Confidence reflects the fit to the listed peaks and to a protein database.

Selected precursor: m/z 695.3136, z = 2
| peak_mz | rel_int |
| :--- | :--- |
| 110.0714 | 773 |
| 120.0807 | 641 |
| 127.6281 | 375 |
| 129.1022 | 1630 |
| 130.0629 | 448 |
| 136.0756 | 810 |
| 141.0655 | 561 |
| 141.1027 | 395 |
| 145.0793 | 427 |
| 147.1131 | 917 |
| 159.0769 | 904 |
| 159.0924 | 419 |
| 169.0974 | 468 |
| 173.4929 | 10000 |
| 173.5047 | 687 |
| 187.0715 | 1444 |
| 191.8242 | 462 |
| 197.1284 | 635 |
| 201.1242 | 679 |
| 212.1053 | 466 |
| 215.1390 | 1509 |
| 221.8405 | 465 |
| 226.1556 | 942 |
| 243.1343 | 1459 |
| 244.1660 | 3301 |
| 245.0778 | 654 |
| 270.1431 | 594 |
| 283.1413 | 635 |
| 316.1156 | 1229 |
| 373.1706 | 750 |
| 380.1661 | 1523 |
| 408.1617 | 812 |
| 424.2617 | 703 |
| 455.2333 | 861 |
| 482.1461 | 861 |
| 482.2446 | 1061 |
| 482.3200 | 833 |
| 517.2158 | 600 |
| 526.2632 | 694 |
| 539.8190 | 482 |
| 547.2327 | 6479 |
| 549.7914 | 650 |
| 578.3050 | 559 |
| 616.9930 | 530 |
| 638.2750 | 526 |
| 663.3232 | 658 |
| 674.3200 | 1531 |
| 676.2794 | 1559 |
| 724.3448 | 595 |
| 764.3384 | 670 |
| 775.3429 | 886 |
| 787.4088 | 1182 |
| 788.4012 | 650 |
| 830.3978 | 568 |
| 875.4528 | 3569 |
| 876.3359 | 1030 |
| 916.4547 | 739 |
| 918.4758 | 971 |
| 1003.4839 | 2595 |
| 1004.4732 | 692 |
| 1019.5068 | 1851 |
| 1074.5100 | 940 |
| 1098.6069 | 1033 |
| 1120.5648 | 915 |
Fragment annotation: y1 at 147.11, y2 at 244.17, y6 at 674.32, y7 at 787.41, y8 at 916.45, y9 at 1003.48, y10 at 1074.51, b2 at 187.07, b3 at 316.12, y1-H2O at 129.10, y2-H2O at 226.16, y4-H2O at 424.26, a2 at 159.08
Peptide: ADEASELAC[Carboxymethyl]PTPK
Certainty: 99%
Modifications: carboxymethylation on C9; Chemical formula: C57H92N14O24S; Explained intensity: 24%; Source protein: Fatty acid synthase (FASN, P49327); Location: 2194-2206; Residues the ladder does not order: A1-D2, A8-T11

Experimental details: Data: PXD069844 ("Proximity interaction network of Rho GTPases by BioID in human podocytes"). Taxonomy: Homo sapiens. Recorded for this sample: material: immortalized podocytes, streptavidin pulldown; treatment: BioID bait Rac1; genotype: nucleotide-free mutant. Protein cleavage by trypsin. Instrument for these spectra: Orbitrap Fusion.